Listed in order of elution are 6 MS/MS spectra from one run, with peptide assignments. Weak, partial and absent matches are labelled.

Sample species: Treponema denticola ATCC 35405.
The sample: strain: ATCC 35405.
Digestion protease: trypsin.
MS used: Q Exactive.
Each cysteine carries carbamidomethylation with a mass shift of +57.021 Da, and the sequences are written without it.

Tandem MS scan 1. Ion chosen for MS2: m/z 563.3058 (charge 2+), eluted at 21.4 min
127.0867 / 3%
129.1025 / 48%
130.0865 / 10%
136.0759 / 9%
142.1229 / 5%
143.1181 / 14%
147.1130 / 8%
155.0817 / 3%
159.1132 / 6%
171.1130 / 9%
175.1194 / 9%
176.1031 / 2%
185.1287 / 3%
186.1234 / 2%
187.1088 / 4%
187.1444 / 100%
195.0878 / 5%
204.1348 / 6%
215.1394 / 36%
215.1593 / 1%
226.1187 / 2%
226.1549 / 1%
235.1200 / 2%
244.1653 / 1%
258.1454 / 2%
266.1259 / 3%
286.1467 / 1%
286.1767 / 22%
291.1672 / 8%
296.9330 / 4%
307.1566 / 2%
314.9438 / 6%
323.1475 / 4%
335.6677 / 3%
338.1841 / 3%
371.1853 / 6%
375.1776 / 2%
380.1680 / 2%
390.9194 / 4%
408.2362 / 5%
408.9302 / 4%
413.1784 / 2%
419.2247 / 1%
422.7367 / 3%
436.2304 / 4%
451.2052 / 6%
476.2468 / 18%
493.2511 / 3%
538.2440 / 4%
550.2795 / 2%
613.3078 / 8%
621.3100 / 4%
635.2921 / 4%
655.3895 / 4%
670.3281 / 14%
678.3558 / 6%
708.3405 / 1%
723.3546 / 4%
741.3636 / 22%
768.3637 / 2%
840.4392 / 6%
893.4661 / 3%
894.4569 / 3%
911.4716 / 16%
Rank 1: TIAVAGHGQSGK, confident, 99%
Matched peaks:
127.0867 / 3% ?
129.1025 / 48% y1-H2O+
130.0865 / 10% y1-NH3+
136.0759 / 9% ?
142.1229 / 5% ?
143.1181 / 14% AV-CO internal
147.1130 / 8% y1+
155.0817 / 3% ?
159.1132 / 6% ?
171.1130 / 9% AV internal
175.1194 / 9% ?
176.1031 / 2% ?
185.1287 / 3% IA internal
186.1234 / 2% y2-H2O+
187.1088 / 4% y2-NH3+
187.1444 / 100% a2+
195.0878 / 5% GH internal
204.1348 / 6% y2+
215.1394 / 36% b2+
215.1593 / 1% ?
226.1187 / 2% ?
226.1549 / 1% ?
235.1200 / 2% ?
244.1653 / 1% ?
258.1454 / 2% ?
266.1259 / 3% AGH internal
286.1467 / 1% ?
286.1767 / 22% b3+
291.1672 / 8% y3+
296.9330 / 4% ?
307.1566 / 2% y6++
314.9438 / 6% ?
323.1475 / 4% HGQ internal
335.6677 / 3% y7++
338.1841 / 3% ?
371.1853 / 6% y8++
375.1776 / 2% ?
380.1680 / 2% GHGQ internal
390.9194 / 4% ?
408.2362 / 5% ?
408.9302 / 4% ?
413.1784 / 2% ?
419.2247 / 1% y4+
422.7367 / 3% ?
436.2304 / 4% ?
451.2052 / 6% ?
476.2468 / 18% y5+
493.2511 / 3% ?
538.2440 / 4% ?
550.2795 / 2% ?
613.3078 / 8% y6+
621.3100 / 4% ?
635.2921 / 4% ?
655.3895 / 4% ?
670.3281 / 14% y7+
678.3558 / 6% ?
708.3405 / 1% ?
723.3546 / 4% y8-H2O+
741.3636 / 22% y8+
768.3637 / 2% ?
840.4392 / 6% y9+
893.4661 / 3% y10-H2O+
894.4569 / 3% ?
911.4716 / 16% y10+

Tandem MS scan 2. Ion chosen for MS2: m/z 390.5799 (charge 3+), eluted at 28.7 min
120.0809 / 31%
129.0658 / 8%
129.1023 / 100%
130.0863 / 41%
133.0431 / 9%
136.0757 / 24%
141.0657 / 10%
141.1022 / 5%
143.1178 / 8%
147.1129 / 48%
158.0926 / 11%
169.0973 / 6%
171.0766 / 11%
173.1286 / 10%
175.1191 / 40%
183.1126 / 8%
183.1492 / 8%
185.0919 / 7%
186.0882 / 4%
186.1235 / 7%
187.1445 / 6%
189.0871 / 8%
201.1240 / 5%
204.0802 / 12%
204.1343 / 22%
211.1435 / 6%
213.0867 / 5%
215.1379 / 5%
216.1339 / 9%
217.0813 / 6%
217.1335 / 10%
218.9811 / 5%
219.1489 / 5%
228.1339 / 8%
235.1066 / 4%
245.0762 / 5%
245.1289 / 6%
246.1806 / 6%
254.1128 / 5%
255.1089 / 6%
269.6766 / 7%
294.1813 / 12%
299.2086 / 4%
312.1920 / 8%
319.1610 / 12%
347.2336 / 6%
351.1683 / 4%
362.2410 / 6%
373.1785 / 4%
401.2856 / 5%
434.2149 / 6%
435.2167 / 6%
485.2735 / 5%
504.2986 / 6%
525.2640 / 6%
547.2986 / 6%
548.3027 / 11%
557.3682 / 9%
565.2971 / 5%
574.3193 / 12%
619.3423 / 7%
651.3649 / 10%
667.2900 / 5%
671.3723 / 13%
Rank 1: KGIKGEPLTVK, confident, 99%
Matched peaks:
120.0809 / 31% ?
129.0658 / 8% ?
129.1023 / 100% y1-H2O+
130.0863 / 41% y1-NH3+
133.0431 / 9% ?
136.0757 / 24% ?
141.0657 / 10% ?
141.1022 / 5% b3-H2O++
143.1178 / 8% ?
147.1129 / 48% y1+
158.0926 / 11% ?
169.0973 / 6% b2-NH3+
171.0766 / 11% ?
173.1286 / 10% ?
175.1191 / 40% ?
183.1126 / 8% ?
183.1492 / 8% ?
185.0919 / 7% ?
186.0882 / 4% ?
186.1235 / 7% b2+
187.1445 / 6% ?
189.0871 / 8% ?
201.1240 / 5% ?
204.0802 / 12% ?
204.1343 / 22% ?
211.1435 / 6% ?
213.0867 / 5% ?
215.1379 / 5% ?
216.1339 / 9% ?
217.0813 / 6% ?
217.1335 / 10% ?
218.9811 / 5% ?
219.1489 / 5% ?
228.1339 / 8% ?
235.1066 / 4% ?
245.0762 / 5% ?
245.1289 / 6% ?
246.1806 / 6% y2+
254.1128 / 5% ?
255.1089 / 6% ?
269.6766 / 7% ?
294.1813 / 12% ?
299.2086 / 4% b3+
312.1920 / 8% ?
319.1610 / 12% ?
347.2336 / 6% y3+
351.1683 / 4% ?
362.2410 / 6% ?
373.1785 / 4% ?
401.2856 / 5% ?
434.2149 / 6% ?
435.2167 / 6% ?
485.2735 / 5% ?
504.2986 / 6% ?
525.2640 / 6% ?
547.2986 / 6% ?
548.3027 / 11% ?
557.3682 / 9% y5+
565.2971 / 5% ?
574.3193 / 12% ?
619.3423 / 7% ?
651.3649 / 10% ?
667.2900 / 5% ?
671.3723 / 13% ?

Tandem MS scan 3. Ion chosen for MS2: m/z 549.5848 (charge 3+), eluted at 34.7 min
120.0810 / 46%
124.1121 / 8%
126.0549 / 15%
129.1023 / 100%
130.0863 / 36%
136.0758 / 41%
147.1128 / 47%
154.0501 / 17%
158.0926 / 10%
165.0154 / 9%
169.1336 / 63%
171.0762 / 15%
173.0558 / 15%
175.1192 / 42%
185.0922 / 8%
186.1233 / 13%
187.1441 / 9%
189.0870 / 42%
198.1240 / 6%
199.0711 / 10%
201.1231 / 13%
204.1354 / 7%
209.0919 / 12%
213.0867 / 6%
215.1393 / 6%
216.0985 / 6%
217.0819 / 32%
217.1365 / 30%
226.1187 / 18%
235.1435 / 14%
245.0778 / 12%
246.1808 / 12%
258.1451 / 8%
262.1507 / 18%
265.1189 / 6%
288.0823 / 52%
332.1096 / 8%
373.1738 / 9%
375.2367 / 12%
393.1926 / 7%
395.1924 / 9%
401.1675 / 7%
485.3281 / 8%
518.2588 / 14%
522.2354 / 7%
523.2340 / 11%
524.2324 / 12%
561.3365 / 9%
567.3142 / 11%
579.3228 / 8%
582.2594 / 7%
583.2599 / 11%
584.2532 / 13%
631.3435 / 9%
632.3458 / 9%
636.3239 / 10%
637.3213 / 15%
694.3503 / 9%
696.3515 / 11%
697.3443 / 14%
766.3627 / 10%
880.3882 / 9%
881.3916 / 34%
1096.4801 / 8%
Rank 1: IMNKDM[Oxidation]DSESSFVK, likely, 75%; alternatively IM[Oxidation]NKDMDSESSFVK, unlikely, 15%
Matched peaks, taking the likeliest candidate:
120.0810 / 46% imm(F)
124.1121 / 8% ?
126.0549 / 15% ?
129.1023 / 100% y1-H2O+
130.0863 / 36% y1-NH3+
136.0758 / 41% ?
147.1128 / 47% y1+
154.0501 / 17% ?
158.0926 / 10% ?
165.0154 / 9% ?
169.1336 / 63% ?
171.0762 / 15% ?
173.0558 / 15% ?
175.1192 / 42% ?
185.0922 / 8% ?
186.1233 / 13% ?
187.1441 / 9% ?
189.0870 / 42% ?
198.1240 / 6% ?
199.0711 / 10% ?
201.1231 / 13% ?
204.1354 / 7% ?
209.0919 / 12% ?
213.0867 / 6% ?
215.1393 / 6% ?
216.0985 / 6% ?
217.0819 / 32% ?
217.1365 / 30% a2+
226.1187 / 18% ?
235.1435 / 14% ?
245.0778 / 12% ?
246.1808 / 12% y2+
258.1451 / 8% ?
262.1507 / 18% ?
265.1189 / 6% ?
288.0823 / 52% ?
332.1096 / 8% DSE internal
373.1738 / 9% ?
375.2367 / 12% y3-H2O+
393.1926 / 7% ?
395.1924 / 9% ?
401.1675 / 7% ?
485.3281 / 8% ?
518.2588 / 14% ?
522.2354 / 7% ?
523.2340 / 11% y9++
524.2324 / 12% ?
561.3365 / 9% ?
567.3142 / 11% y5+
579.3228 / 8% ?
582.2594 / 7% ?
583.2599 / 11% ?
584.2532 / 13% ?
631.3435 / 9% ?
632.3458 / 9% ?
636.3239 / 10% ?
637.3213 / 15% ?
694.3503 / 9% ?
696.3515 / 11% y6+
697.3443 / 14% ?
766.3627 / 10% y7-NH3+
880.3882 / 9% ?
881.3916 / 34% y8-NH3+
1096.4801 / 8% y10-CH4SO+

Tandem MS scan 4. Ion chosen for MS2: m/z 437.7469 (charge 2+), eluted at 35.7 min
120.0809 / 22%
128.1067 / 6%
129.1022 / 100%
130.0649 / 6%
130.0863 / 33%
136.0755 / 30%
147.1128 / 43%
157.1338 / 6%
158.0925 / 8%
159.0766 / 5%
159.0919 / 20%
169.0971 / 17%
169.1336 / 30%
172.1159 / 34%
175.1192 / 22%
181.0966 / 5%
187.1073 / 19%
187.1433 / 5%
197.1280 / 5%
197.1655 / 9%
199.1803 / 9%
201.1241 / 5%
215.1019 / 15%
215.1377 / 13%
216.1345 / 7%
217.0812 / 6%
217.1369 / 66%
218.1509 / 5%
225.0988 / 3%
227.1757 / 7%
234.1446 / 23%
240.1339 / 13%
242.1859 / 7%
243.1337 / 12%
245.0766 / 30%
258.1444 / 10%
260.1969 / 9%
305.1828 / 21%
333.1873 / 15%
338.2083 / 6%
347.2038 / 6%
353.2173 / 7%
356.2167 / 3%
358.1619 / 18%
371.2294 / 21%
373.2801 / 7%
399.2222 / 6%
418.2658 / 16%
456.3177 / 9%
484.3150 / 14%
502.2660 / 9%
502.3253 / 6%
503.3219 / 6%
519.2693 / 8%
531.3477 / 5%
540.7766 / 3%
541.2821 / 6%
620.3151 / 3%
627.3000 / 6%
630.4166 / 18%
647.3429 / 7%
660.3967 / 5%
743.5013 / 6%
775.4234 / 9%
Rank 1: VDEILASK, confident, 99%
Matched peaks:
120.0809 / 22% ?
128.1067 / 6% ?
129.1022 / 100% y1-H2O+
130.0649 / 6% ?
130.0863 / 33% y1-NH3+
136.0755 / 30% ?
147.1128 / 43% y1+
157.1338 / 6% ?
158.0925 / 8% ?
159.0766 / 5% ?
159.0919 / 20% ?
169.0971 / 17% ?
169.1336 / 30% ?
172.1159 / 34% ?
175.1192 / 22% ?
181.0966 / 5% ?
187.1073 / 19% a2+
187.1433 / 5% ?
197.1280 / 5% ?
197.1655 / 9% ?
199.1803 / 9% ?
201.1241 / 5% y4-NH3++
215.1019 / 15% b2+
215.1377 / 13% ?
216.1345 / 7% y2-H2O+
217.0812 / 6% ?
217.1369 / 66% ?
218.1509 / 5% ?
225.0988 / 3% ?
227.1757 / 7% ?
234.1446 / 23% y2+
240.1339 / 13% ?
242.1859 / 7% ?
243.1337 / 12% ?
245.0766 / 30% ?
258.1444 / 10% ?
260.1969 / 9% ?
305.1828 / 21% y3+
333.1873 / 15% ?
338.2083 / 6% EIL-H2O internal
347.2038 / 6% ?
353.2173 / 7% ?
356.2167 / 3% EIL internal
358.1619 / 18% DEI internal
371.2294 / 21% ?
373.2801 / 7% ?
399.2222 / 6% ?
418.2658 / 16% y4+
456.3177 / 9% ?
484.3150 / 14% ?
502.2660 / 9% ?
502.3253 / 6% ?
503.3219 / 6% ?
519.2693 / 8% ?
531.3477 / 5% y5+
540.7766 / 3% ?
541.2821 / 6% ?
620.3151 / 3% ?
627.3000 / 6% ?
630.4166 / 18% ?
647.3429 / 7% ?
660.3967 / 5% y6+
743.5013 / 6% ?
775.4234 / 9% y7+

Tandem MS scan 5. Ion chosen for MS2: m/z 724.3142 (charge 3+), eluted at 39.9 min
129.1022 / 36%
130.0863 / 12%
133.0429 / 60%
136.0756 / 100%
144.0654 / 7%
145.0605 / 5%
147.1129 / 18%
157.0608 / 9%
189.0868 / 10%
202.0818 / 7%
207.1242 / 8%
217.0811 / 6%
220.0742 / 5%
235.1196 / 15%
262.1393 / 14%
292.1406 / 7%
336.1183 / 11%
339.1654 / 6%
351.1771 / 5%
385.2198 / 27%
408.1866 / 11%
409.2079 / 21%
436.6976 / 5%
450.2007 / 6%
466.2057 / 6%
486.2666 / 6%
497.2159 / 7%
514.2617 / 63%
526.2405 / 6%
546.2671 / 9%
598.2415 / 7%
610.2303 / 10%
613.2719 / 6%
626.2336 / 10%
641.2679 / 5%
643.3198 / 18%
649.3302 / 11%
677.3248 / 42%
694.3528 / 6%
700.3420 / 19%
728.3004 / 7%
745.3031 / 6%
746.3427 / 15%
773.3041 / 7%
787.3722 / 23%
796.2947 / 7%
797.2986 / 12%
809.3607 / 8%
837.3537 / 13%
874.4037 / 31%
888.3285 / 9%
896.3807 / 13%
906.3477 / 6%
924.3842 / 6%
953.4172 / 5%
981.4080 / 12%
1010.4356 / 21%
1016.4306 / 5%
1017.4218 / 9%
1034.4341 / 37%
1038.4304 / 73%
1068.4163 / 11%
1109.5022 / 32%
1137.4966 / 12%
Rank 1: RIDEYCSGGVCSSGPHFDK, confident, 99%
Matched peaks:
129.1022 / 36% y1-H2O+
130.0863 / 12% y1-NH3+
133.0429 / 60% imm(C(cam))
136.0756 / 100% imm(Y)
144.0654 / 7% ?
145.0605 / 5% SG internal
147.1129 / 18% y1+
157.0608 / 9% ?
189.0868 / 10% ?
202.0818 / 7% SGG internal
207.1242 / 8% PH-CO internal
217.0811 / 6% ?
220.0742 / 5% ?
235.1196 / 15% PH internal
262.1393 / 14% y2+
292.1406 / 7% GPH internal
336.1183 / 11% ?
339.1654 / 6% b5++
351.1771 / 5% ?
385.2198 / 27% b3+
408.1866 / 11% ?
409.2079 / 21% y3+
436.6976 / 5% ?
450.2007 / 6% ?
466.2057 / 6% ?
486.2666 / 6% a4+
497.2159 / 7% PHFD internal
514.2617 / 63% b4+
526.2405 / 6% ?
546.2671 / 9% y4+
598.2415 / 7% ?
610.2303 / 10% ?
613.2719 / 6% ?
626.2336 / 10% ?
641.2679 / 5% ?
643.3198 / 18% y5+
649.3302 / 11% a5+
677.3248 / 42% b5+
694.3528 / 6% ?
700.3420 / 19% y6+
728.3004 / 7% ?
745.3031 / 6% ?
746.3427 / 15% ?
773.3041 / 7% ?
787.3722 / 23% y7+
796.2947 / 7% ?
797.2986 / 12% ?
809.3607 / 8% a6+
837.3537 / 13% b6+
874.4037 / 31% y8+
888.3285 / 9% ?
896.3807 / 13% ?
906.3477 / 6% ?
924.3842 / 6% b7+
953.4172 / 5% a8+
981.4080 / 12% b8+
1010.4356 / 21% a9+
1016.4306 / 5% y9-H2O+
1017.4218 / 9% ?
1034.4341 / 37% y9+
1038.4304 / 73% b9+
1068.4163 / 11% ?
1109.5022 / 32% a10+
1137.4966 / 12% b10+

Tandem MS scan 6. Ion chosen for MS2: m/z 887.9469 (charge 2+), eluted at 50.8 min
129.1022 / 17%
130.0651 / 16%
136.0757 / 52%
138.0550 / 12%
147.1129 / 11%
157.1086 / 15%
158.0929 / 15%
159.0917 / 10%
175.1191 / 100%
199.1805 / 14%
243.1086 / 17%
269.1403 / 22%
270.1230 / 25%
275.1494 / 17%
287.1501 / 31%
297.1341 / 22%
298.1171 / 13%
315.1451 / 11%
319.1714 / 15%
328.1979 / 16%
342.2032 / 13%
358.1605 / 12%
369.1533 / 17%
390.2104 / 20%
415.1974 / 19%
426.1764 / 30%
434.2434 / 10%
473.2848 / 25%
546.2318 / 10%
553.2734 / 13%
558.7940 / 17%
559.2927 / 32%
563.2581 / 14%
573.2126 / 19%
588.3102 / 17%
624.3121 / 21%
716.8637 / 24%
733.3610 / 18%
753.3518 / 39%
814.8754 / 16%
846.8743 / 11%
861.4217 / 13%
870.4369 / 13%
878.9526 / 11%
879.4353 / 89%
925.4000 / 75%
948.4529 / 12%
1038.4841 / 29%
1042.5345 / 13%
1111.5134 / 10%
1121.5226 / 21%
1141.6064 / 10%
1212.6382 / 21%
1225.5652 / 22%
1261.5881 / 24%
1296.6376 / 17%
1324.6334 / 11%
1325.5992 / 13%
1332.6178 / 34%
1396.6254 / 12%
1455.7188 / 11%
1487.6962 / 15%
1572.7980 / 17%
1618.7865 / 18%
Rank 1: RYNEAVQSYNVYIR, confident, 99%
Matched peaks:
129.1022 / 17% ?
130.0651 / 16% ?
136.0757 / 52% imm(Y)
138.0550 / 12% ?
147.1129 / 11% ?
157.1086 / 15% y1-H2O+
158.0929 / 15% y1-NH3+
159.0917 / 10% ?
175.1191 / 100% y1+
199.1805 / 14% ?
243.1086 / 17% ?
269.1403 / 22% ?
270.1230 / 25% ?
275.1494 / 17% ?
287.1501 / 31% ?
297.1341 / 22% ?
298.1171 / 13% ?
315.1451 / 11% ?
319.1714 / 15% ?
328.1979 / 16% ?
342.2032 / 13% ?
358.1605 / 12% ?
369.1533 / 17% ?
390.2104 / 20% ?
415.1974 / 19% ?
426.1764 / 30% ?
434.2434 / 10% y3-NH3+
473.2848 / 25% ?
546.2318 / 10% b4-NH3+
553.2734 / 13% ?
558.7940 / 17% ?
559.2927 / 32% ?
563.2581 / 14% b4+
573.2126 / 19% ?
588.3102 / 17% ?
624.3121 / 21% ?
716.8637 / 24% ?
733.3610 / 18% b6+
753.3518 / 39% ?
814.8754 / 16% ?
846.8743 / 11% ?
861.4217 / 13% b7+
870.4369 / 13% ?
878.9526 / 11% prec-H2O++
879.4353 / 89% prec-NH3++
925.4000 / 75% ?
948.4529 / 12% b8+
1038.4841 / 29% ?
1042.5345 / 13% y8+
1111.5134 / 10% b9+
1121.5226 / 21% ?
1141.6064 / 10% y9+
1212.6382 / 21% y10+
1225.5652 / 22% b10+
1261.5881 / 24% ?
1296.6376 / 17% a11+
1324.6334 / 11% b11+
1325.5992 / 13% ?
1332.6178 / 34% ?
1396.6254 / 12% ?
1455.7188 / 11% y12+
1487.6962 / 15% b12+
1572.7980 / 17% ?
1618.7865 / 18% y13+